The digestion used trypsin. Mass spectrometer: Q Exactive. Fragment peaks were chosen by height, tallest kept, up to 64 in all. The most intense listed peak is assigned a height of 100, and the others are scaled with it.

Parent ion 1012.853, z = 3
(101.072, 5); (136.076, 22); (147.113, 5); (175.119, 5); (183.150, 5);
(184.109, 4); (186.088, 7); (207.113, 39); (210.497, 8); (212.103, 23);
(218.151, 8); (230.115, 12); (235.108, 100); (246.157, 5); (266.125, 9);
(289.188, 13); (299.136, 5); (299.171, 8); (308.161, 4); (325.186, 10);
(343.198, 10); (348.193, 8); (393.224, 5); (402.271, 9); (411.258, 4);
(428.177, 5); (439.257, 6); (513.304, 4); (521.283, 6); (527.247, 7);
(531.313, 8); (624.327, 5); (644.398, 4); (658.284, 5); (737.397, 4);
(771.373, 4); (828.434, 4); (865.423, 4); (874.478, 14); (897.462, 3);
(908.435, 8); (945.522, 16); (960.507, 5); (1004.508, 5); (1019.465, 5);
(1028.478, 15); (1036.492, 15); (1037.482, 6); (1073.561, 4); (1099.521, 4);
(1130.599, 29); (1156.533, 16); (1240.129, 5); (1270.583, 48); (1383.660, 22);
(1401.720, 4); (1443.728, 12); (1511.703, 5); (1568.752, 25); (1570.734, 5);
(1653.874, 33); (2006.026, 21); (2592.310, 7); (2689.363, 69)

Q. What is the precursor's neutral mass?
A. 3035.537 Da, i.e. (m/z − 1.00728) × 3.

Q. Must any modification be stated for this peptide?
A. No reportable modification.

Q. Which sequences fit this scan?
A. YALPNSEVMIHQPLGGAQGQATEIEIAAK, very high, 99%

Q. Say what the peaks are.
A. [(147.113, "y1"), (218.151, "y2"), (289.188, "y3"), (402.271, "y4"), (531.313, "y5"), (644.398, "y6"), (874.478, "y8"), (945.522, "y9"), (1130.599, "y11"), (1443.728, "y15"), (1653.874, "y17"), (2592.310, "y25"), (2689.363, "y26"), (1401.720, "y27^2+"), (235.108, "b2"), (348.193, "b3"), (1383.660, "b12"), (513.304, "y5-H2O"), (1073.561, "y21-NH3^2+"), (207.113, "a2"), (184.109, "PN-CO internal"), (186.088, "QG internal"), (212.103, "PN internal"), (266.125, "HQ internal"), (299.136, "PNS internal"), (299.171, "LGGA internal"), (325.186, "LPN internal"), (428.177, "PNSE internal"), (527.247, "PNSEV internal"), (658.284, "PNSEVM internal"), (101.072, "Q immonium"), (136.076, "Y immonium")]